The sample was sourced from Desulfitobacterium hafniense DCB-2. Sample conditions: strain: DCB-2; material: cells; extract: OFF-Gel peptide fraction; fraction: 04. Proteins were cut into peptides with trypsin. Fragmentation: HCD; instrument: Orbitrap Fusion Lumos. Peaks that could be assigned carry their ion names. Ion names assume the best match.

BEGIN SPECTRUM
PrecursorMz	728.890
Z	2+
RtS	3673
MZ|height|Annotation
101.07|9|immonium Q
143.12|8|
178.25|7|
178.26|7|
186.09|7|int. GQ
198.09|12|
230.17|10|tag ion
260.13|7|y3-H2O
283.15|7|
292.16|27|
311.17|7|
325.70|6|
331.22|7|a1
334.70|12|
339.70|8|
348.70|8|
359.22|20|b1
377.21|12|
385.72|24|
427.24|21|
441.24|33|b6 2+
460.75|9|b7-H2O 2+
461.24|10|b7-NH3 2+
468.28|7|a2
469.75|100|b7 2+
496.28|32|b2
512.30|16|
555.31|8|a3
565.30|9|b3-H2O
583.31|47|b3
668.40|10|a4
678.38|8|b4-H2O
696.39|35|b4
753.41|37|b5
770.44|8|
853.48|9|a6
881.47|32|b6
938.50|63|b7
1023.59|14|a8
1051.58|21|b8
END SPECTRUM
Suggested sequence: (+229.16)-EHSLGQGIQSAT - secure, 99%
Chemical formula: C58[13C]4H102N17[15N]O22
Share of listed intensity explained: 74%
Cleavages seen: 8 of 11
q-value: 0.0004
Protein match: Metal dependent phosphohydrolase (Dhaf_0244, B8G0P3)
Protein's organism: Desulfitobacterium hafniense